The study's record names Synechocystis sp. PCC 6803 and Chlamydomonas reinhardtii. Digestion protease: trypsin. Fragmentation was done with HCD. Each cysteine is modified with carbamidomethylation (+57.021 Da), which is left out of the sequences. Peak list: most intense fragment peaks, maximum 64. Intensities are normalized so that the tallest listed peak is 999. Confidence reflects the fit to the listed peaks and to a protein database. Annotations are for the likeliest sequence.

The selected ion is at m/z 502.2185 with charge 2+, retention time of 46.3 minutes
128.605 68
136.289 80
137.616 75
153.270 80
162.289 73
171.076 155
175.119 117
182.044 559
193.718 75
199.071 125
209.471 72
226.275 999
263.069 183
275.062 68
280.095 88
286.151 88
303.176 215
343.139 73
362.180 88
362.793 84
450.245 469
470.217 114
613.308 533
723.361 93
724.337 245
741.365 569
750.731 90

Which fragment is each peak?
175.12 y1 +R; 303.18 y3 +GA; 450.25 y4 +F; 613.31 y5 +Y; 741.37 y6 +Q; 263.07 b2 +DM(+15.99); 286.15 y3-NH3; 724.34 y6-NH3; 199.07 b2-CH4SO; 470.22 precursor-CH4SO++

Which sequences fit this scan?
DM(+15.99)QYFGAR - secure, 99%

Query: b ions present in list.
b2.

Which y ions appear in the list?
y1, y3, y4, y5 and y6.

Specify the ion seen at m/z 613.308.
Ion: y5. m/z: 613.308. Corresponds to the last 5 residues (YFGAR), charge 1+.